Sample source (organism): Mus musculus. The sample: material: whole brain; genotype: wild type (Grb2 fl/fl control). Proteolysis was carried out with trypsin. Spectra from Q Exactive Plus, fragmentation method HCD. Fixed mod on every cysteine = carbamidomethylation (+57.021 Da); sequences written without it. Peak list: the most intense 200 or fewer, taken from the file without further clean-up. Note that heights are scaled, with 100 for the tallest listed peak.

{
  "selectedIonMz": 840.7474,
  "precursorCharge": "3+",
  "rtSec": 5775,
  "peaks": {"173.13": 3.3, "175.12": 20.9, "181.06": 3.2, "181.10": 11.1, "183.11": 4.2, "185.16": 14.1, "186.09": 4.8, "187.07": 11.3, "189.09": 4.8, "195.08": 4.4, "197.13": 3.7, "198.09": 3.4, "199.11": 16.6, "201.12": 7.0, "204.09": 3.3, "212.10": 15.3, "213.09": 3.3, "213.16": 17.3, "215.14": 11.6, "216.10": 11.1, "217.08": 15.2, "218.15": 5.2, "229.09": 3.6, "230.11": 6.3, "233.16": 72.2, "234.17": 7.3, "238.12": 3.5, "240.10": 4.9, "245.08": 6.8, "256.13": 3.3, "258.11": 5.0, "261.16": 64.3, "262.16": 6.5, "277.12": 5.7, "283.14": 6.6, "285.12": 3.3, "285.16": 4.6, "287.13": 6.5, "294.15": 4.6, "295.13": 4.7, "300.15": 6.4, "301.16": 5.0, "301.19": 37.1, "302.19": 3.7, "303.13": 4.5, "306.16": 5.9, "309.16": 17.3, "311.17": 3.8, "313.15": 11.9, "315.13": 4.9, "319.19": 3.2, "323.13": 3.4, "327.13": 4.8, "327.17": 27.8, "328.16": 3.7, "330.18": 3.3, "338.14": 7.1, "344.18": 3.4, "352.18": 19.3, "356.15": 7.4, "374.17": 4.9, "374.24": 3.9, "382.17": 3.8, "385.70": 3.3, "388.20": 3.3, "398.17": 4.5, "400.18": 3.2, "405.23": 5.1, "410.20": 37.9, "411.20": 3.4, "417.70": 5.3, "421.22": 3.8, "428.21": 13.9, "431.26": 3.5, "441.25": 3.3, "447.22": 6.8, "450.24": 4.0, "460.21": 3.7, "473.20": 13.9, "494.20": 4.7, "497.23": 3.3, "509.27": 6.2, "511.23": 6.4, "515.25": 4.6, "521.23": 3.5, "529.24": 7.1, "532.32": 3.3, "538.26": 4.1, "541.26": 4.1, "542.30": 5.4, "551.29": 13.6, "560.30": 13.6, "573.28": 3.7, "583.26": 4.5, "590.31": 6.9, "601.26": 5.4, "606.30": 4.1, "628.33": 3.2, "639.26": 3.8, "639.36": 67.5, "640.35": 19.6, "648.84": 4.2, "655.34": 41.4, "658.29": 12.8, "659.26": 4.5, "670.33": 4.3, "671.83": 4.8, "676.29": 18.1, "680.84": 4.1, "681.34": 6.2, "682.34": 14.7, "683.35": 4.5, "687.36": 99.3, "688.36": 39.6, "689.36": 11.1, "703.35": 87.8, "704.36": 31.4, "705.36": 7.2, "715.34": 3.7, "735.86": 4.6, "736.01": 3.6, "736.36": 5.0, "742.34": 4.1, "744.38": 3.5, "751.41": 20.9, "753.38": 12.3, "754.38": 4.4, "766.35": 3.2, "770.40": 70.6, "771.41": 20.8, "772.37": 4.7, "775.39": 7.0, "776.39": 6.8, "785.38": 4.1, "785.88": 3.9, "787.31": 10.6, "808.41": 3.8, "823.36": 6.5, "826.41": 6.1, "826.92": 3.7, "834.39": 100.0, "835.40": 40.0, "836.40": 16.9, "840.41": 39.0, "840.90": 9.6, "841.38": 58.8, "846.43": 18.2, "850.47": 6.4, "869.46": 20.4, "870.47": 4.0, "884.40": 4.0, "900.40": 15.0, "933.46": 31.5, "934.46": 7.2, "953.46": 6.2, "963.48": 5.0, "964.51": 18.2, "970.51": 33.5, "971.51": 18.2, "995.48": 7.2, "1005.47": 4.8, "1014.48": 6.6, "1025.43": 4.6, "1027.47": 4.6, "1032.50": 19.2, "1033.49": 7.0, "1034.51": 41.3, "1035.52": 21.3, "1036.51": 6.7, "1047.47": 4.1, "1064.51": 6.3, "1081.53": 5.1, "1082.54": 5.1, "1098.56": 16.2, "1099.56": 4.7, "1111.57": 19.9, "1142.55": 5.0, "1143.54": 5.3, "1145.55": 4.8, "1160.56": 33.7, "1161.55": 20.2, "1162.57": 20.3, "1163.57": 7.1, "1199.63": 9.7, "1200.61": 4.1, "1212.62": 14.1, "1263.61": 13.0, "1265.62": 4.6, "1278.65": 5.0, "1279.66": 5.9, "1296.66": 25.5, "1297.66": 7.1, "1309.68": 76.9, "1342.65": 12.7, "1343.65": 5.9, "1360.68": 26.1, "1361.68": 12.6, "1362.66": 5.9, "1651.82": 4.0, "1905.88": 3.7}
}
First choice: FIIGESQAGEQPTQTVM[+15.9949]PGQVMR
Assignment confidence: high, 98%
Lower-ranked matches: none
Modifications: oxidation on M17
Elemental formula: C107H174N30O36S2
Monoisotopic mass: 2519.2148 Da
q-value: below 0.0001
Protein match: Gephyrin (Gphn, Q8BUV3)
Organism: Mus musculus
Peak assignments: [(175.12, "y1"), (306.16, "y2"), (405.23, "y3"), (590.31, "y5"), (687.36, "y6"), (344.18, "y6(2+)"), (834.39, "y7"), (417.70, "y7(2+)"), (933.46, "y8"), (1034.51, "y9"), (1162.57, "y10"), (1263.61, "y11"), (1360.68, "y12"), (680.84, "y12(2+)"), (261.16, "b2"), (374.24, "b3"), (431.26, "b4"), (560.30, "b5"), (775.39, "b7"), (846.43, "b8"), (1032.50, "b10"), (1160.56, "b11"), (388.20, "y3-NH3"), (573.28, "y5-NH3"), (670.33, "y6-NH3"), (770.40, "y7-CH4SO"), (385.70, "y7-CH4SO(2+)"), (869.46, "y8-CH4SO"), (970.51, "y9-CH4SO"), (1098.56, "y10-CH4SO"), (1145.55, "y10-NH3"), (1296.66, "y12-CH4SO"), (1342.65, "y12-H2O"), (648.84, "y12-CH4SO(2+)"), (671.83, "y12-H2O(2+)"), (735.86, "y13-H2O(2+)"), (736.36, "y13-NH3(2+)"), (542.30, "b5-H2O"), (1014.48, "b10-H2O"), (1142.55, "b11-H2O"), (1143.54, "b11-NH3"), (233.16, "a2"), (240.10, "int(AGE-H2O)"), (258.11, "int(AGE)"), (283.14, "int(PGQ)"), (285.16, "int(GQV)"), (287.13, "int(SQA)"), (300.15, "int(IGE)"), (309.16, "int(QPT-H2O)"), (315.13, "int(GEQ)"), (327.17, "int(QPT)"), (428.21, "int(PTQT)"), (234.17, "a2 iso1"), (262.16, "b2 iso1"), (681.34, "y12(2+) iso1"), (688.36, "y6 iso1"), (689.36, "y6 iso2"), (771.41, "y7-CH4SO iso1"), (776.39, "b7 iso1"), (835.40, "y7 iso1"), (836.40, "y7 iso2"), (934.46, "y8 iso1"), (971.51, "y9-CH4SO iso1"), (1033.49, "b10 iso1"), (1035.52, "y9 iso1"), (1099.56, "y10-CH4SO iso1"), (1163.57, "y10 iso1"), (1297.66, "y12-CH4SO iso1"), (1343.65, "y12-H2O iso1"), (1361.68, "y12 iso1")]